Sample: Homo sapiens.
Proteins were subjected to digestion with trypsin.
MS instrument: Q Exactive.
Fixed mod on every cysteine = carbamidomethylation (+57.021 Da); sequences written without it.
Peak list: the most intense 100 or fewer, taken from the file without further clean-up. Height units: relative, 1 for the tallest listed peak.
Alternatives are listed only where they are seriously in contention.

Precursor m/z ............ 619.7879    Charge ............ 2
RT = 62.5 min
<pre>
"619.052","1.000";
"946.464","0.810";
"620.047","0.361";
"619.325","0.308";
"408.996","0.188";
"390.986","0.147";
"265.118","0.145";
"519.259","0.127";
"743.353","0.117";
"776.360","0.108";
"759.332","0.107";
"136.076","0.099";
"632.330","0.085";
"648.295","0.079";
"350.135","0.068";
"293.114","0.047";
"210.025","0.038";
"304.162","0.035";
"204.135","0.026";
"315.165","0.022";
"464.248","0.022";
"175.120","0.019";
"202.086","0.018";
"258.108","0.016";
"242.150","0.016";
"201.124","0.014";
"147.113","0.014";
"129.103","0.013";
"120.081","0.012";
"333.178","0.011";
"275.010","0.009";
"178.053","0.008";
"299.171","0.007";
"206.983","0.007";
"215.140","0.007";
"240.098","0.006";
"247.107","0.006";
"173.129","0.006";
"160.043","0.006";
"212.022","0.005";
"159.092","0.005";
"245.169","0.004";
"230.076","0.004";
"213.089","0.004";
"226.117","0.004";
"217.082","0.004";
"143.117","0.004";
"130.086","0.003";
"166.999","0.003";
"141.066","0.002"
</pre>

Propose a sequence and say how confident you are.
YEGLQEWEGK (99%)

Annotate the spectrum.
129.103 (y1-H2O), 130.086 (y1-NH3), 136.076 (imm Y), 147.113 (y1), 159.092 (imm W), 204.135 (y2), 240.098 (int(QE-H2O)), 242.150 (int(LQ)), 258.108 (int(QE)), 265.118 (a2), 293.114 (b2), 299.171 (int(GLQ)), 315.165 (y3-H2O), 333.178 (y3), 350.135 (b3), 519.259 (y4), 648.295 (y5), 759.332 (y6-NH3), 776.360 (y6), 946.464 (y8)

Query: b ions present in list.
b2 and b3.

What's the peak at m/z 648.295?
mz=648.295; ion=y5; description=the last 5 residues (EWEGK), charge 1+

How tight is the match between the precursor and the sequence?
Calculation gives m/z 619.7880, hence an error of -0.2 ppm.

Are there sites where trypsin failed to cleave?
It has none.